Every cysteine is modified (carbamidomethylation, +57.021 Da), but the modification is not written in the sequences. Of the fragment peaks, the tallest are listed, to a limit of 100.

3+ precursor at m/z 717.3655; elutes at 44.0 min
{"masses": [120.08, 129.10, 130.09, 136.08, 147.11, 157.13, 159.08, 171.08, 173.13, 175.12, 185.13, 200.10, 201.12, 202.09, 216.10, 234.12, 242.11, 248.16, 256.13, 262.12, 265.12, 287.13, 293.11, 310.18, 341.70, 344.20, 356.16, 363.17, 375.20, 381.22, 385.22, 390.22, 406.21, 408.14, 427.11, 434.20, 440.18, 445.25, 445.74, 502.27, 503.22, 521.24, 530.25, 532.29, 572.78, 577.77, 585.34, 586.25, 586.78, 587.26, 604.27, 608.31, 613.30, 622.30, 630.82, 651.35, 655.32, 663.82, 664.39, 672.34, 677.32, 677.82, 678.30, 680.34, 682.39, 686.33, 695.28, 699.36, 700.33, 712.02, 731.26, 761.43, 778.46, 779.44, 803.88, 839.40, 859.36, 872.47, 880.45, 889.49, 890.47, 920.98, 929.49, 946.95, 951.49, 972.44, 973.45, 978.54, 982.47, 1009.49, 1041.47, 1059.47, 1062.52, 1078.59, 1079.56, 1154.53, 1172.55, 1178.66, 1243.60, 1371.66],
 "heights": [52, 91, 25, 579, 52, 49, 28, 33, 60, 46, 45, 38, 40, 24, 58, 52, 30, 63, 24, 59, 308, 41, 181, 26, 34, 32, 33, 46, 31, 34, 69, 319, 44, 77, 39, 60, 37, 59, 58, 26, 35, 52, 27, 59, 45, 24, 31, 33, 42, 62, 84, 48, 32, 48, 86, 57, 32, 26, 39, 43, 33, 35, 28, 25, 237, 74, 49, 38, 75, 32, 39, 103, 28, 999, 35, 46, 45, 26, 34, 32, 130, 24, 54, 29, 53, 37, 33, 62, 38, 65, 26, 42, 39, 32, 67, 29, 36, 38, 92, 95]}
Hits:
#1 YEDADHKLSLAQPPSLHTK [confident, 99%]
Modified residues: none
Formula: C95H148N26O31
Monoisotopic mass: 2149.0804 Da
Error: -2.7 ppm
Matched intensity: 69%
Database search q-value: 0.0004
Protein's organism: Dicentrarchus labrax
Precursor neutral mass: 2149.075 Da
Ions assigned:
| m/z | ion |
|---|---|
| 129.10 | y1-H2O |
| 130.09 | y1-NH3 |
| 136.08 | Y immonium |
| 147.11 | y1 |
| 157.13 | int LA-CO |
| 173.13 | int LS-CO |
| 185.13 | int LA |
| 200.10 | int AQ |
| 201.12 | int LS |
| 248.16 | y2 |
| 265.12 | a2 |
| 293.11 | b2 |
| 341.70 | y6++ |
| 381.22 | y7-H2O++ |
| 385.22 | y3 |
| 390.22 | y7++ |
| 408.14 | b3 |
| 445.25 | y8-H2O++ |
| 445.74 | y8-NH3++ |
| 521.24 | b9-H2O++ |
| 530.25 | b9++ |
| 532.29 | int PPSLH |
| 577.77 | b10-H2O++ |
| 585.34 | y5 |
| 586.78 | b10++ |
| 613.30 | b11-H2O++ |
| 622.30 | b11++ |
| 677.32 | b12-H2O++ |
| 677.82 | b12-NH3++ |
| 682.39 | y6 |
| 686.33 | b12++ |
| 731.26 | b6 |
| 761.43 | y7-H2O |
| 779.44 | y7 |
| 859.36 | b7 |
| 889.49 | y8-H2O |
| 890.47 | y8-NH3 |
| 920.98 | y17-NH3++ |
| 929.49 | y17++ |
| 972.44 | b8 |
| 978.54 | y9 |
| 1041.47 | b9-H2O |
| 1059.47 | b9 |
| 1154.53 | b10-H2O |
| 1172.55 | b10 |
| 1178.66 | y11 |
| 1243.60 | b11 |
| 1371.66 | b12 |

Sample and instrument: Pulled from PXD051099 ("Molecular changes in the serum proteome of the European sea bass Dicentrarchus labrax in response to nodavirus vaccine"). Taxonomy: Dicentrarchus labrax. The sample: material: blood serum. Protease: trypsin. Which instrument? Orbitrap Exploris 480.